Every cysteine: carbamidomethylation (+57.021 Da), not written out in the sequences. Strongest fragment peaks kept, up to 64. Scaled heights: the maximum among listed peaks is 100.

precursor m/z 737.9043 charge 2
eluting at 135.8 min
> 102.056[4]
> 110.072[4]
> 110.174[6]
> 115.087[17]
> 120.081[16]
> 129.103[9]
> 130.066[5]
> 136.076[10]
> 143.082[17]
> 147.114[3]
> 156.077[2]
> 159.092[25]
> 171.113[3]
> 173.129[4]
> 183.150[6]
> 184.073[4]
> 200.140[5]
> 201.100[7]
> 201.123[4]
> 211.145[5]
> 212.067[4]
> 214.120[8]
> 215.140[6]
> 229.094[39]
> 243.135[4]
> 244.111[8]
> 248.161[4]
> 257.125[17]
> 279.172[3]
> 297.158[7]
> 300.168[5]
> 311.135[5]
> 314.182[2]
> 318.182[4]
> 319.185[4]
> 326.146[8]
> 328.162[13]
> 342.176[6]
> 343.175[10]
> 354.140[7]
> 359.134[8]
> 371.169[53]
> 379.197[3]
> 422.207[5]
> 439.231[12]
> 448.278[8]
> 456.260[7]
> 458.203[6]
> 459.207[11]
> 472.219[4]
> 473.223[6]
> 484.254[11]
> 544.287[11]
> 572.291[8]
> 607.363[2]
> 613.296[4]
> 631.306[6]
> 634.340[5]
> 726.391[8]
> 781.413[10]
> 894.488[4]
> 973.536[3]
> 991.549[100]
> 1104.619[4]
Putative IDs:
- (+43.01)-VNNIPIFADSITK	0.90
Modifications: carbamylation on the N-terminus; Elemental formula: C66H107N17O21; Monoisotopic mass: 1473.7827 Da; Protein match: Uncharacterized protein (NEMVEDRAFT_v1g248489, A7T1D0); Protein positions: 109-121; Organism: Nematostella vectensis; Precursor neutral mass: 1473.794 Da; Order taken from the database: A8-D9, S10-I11
What each peak is: 115.087 a1, 120.081 immonium F, 129.103 y1-H2O, 143.082 b1, 147.114 y1, 173.129 int. SI-CO, 183.150 int. IP-CO, 201.100 int. NN-CO, 201.123 int. SI, 211.145 int. IP, 215.140 int. IT, 229.094 int. NN, 248.161 y2, 257.125 b2, 342.176 int. NNI, 343.175 a3, 354.140 b3-NH3, 371.169 b3, 439.231 int. NNIP, 448.278 y4, 456.260 a4, 484.254 b4, 631.306 int. PIFADS, 634.340 y6, 781.413 y7, 894.488 y8, 973.536 y9-H2O, 991.549 y9

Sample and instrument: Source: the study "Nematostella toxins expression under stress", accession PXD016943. Sample origin: Nematostella vectensis. Experimental condition: material: whole polyps (3 females pooled); strain: North Carolina population; treatment: control (20 °C, normal conditions). The sample was digested using trypsin. For these measurements the instrument was Q Exactive and fragmentation was done by HCD.